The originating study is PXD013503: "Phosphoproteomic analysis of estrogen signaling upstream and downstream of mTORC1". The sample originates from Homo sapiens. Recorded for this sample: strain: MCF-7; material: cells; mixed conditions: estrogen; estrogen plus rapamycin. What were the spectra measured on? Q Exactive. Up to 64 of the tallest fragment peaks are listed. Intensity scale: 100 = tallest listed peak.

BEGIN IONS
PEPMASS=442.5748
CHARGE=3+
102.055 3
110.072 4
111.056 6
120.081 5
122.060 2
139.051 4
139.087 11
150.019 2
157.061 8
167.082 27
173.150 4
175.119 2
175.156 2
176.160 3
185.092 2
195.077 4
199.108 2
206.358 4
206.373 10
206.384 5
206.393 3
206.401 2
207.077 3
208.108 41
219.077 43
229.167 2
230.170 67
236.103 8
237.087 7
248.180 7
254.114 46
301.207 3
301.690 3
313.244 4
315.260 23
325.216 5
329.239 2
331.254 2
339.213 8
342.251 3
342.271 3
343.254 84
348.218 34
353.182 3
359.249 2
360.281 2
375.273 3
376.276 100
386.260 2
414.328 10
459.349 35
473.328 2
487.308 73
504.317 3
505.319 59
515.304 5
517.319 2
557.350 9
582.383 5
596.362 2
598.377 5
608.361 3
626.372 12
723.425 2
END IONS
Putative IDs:
* [TMT6plex]-IVDS[Phospho]PEK[TMT6plex]: 99%
Modified residues: a TMT 6/10/11-plex tag on the N-terminus, phosphorylation on S4 and a TMT 6/10/11-plex tag on K7 | Chemical formula: C50[13C]8H99N10[15N]2O20P | Species: Homo sapiens
Peak identities:
m/z 376.28: y(1) +K[TMT6plex]
m/z 505.32: y(2) +E
m/z 301.69: y(3)^2 +P
m/z 343.25: b(1) +[TMT6plex]-I
m/z 557.35: b(3) +VD
m/z 359.25: y(1)-NH3
m/z 487.31: y(2)-H2O
m/z 626.37: b(4)-H3PO4
m/z 723.43: b(5)-H3PO4
m/z 315.26: a(1)
m/z 414.33: a(2)
m/z 102.06: immonium E
m/z 230.17: intact tag